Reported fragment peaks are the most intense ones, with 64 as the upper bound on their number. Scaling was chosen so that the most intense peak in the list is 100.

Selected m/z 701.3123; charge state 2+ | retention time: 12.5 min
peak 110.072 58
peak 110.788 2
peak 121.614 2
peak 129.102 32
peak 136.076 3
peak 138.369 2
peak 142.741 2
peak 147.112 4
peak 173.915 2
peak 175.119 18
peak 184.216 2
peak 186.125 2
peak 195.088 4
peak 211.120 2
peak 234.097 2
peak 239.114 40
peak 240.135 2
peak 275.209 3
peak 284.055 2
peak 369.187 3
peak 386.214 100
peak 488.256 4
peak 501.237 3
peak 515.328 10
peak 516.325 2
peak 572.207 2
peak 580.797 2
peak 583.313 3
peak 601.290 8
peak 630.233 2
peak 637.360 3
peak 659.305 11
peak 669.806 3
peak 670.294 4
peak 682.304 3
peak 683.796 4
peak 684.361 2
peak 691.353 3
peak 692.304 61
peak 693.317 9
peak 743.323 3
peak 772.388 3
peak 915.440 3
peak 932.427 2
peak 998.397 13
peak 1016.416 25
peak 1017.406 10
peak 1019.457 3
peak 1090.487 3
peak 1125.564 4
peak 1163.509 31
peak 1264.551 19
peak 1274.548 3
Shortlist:
- HTGSSC[Carbamidomethyl]IGTDPNR [99%]
Mods: carbamidomethylation on C6 | Theoretical neutral mass: 1400.6103 Da | Precursor error: -0.2 ppm | Intensity explained: 72% | Cleavages seen: 9 of 12 | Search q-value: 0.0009 | Protein's organism: Homo sapiens | Termini: one end was not made by the enzyme
Labelled peaks: 110.072 Imm-H | 175.119 y1 | 211.120 a2 | 239.114 b2 | 369.187 y3-NH3 | 386.214 y3 | 501.237 y4 | 630.233 b6 | 659.305 y6 | 692.304 parent-H2O++ | 743.323 b7 | 772.388 y7 | 932.427 y8 | 998.397 b10-H2O | 1016.416 b10 | 1019.457 y9 | 1163.509 y11 | 1264.551 y12

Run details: The proteins underwent trypsin digestion.